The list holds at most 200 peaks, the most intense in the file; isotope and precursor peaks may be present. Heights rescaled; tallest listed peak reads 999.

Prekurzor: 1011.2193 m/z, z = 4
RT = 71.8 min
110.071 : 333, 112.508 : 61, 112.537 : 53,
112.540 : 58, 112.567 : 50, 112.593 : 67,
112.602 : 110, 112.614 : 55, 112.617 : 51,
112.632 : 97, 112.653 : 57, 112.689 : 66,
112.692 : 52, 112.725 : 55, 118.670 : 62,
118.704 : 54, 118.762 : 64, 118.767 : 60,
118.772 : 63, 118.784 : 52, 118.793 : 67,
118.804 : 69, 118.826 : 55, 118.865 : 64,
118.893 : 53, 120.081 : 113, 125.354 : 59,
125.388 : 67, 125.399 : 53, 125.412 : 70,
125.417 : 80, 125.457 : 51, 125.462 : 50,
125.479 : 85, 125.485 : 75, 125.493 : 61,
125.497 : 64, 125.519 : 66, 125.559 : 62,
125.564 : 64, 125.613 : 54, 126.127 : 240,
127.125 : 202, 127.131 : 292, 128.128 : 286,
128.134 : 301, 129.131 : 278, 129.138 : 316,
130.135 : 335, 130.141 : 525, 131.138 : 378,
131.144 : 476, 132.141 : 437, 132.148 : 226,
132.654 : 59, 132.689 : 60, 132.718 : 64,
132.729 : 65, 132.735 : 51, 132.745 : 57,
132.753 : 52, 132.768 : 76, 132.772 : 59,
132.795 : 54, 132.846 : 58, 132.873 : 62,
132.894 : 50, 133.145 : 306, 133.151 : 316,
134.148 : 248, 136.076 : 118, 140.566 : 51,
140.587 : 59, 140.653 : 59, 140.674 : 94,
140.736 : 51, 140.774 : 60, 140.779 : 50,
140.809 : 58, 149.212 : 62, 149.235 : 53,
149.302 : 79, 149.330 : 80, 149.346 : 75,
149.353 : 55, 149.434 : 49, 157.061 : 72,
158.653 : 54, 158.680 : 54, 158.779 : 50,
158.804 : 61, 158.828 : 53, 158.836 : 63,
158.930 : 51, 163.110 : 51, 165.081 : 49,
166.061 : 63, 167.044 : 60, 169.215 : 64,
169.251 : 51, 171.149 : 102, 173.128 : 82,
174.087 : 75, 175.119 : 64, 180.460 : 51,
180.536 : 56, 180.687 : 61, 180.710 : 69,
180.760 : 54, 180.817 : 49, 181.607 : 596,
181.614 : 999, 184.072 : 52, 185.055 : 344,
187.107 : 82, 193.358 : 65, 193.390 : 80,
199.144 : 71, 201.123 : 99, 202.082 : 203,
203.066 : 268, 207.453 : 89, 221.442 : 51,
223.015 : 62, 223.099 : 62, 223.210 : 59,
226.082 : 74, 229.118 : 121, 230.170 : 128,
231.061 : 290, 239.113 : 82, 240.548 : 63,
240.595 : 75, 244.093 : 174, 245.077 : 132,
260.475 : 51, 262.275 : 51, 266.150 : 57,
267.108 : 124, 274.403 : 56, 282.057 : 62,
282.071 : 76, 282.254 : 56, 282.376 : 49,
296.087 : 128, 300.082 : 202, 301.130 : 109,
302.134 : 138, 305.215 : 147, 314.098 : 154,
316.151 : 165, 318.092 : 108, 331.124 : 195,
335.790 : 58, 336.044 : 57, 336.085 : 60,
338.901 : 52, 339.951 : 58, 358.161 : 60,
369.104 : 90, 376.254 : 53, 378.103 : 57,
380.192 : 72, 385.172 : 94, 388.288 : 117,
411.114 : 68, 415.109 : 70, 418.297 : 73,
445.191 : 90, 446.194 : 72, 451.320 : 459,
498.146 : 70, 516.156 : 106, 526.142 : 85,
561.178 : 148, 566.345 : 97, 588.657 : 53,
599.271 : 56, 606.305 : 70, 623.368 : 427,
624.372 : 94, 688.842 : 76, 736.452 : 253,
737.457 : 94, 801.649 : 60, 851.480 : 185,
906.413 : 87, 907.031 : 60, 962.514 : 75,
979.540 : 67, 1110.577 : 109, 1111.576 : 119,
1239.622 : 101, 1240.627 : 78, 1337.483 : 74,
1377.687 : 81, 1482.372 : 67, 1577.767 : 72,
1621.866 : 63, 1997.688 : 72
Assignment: DDSNESDVVESLDEIYHTGTFAQIHEMQDLGDK(+304.21), probability 0.90
Modified residues: a TMTpro tag on K33
Chemical formula: C165[13C]7H262N42[15N]2O66S
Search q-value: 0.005
Protein match: Lon protease homolog, mitochondrial (LONP1, P36776)
Protein positions: 171-203
Organism: Homo sapiens
Measured neutral mass: 4040.848 Da
Stretches of unproven order: N4-E5, S6-I24
Identified fragments:
110.071 Imm-H
120.081 Imm-F
126.127 tag reporter
127.125 tag reporter
127.131 tag reporter
128.128 tag reporter
128.134 tag reporter
129.131 tag reporter
129.138 tag reporter
130.135 tag reporter
130.141 tag reporter
131.138 tag reporter
131.144 tag reporter
132.141 tag reporter
132.148 tag reporter
133.145 tag reporter
133.151 tag reporter
134.148 tag reporter
136.076 Imm-Y
203.066 a2
231.061 b2
300.082 b3-H2O
302.134 internal SDV
305.215 whole tag
316.151 internal VES
318.092 b3
331.124 internal SNE
358.161 internal LDE
380.192 internal IHE
415.109 b4-NH3
445.191 internal ESLD
451.320 y1
561.178 b5
566.345 y2
623.368 y3
624.372 y3 iso1
688.842 y9(2+)
736.452 y4
737.457 y4 iso1
851.480 y5
962.514 y6-NH3
979.540 y6
1110.577 y7
1111.576 y7 iso1
1239.622 y8
1240.627 y8 iso1

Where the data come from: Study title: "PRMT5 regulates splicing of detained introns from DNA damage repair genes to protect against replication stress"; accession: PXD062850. Sample species: Homo sapiens. Recorded for this sample: material: Merkel cell carcinoma cells. Enzyme used for proteolysis: trypsin. The peptide ions were fragmented by HCD; the mass spectrometer was Orbitrap Eclipse.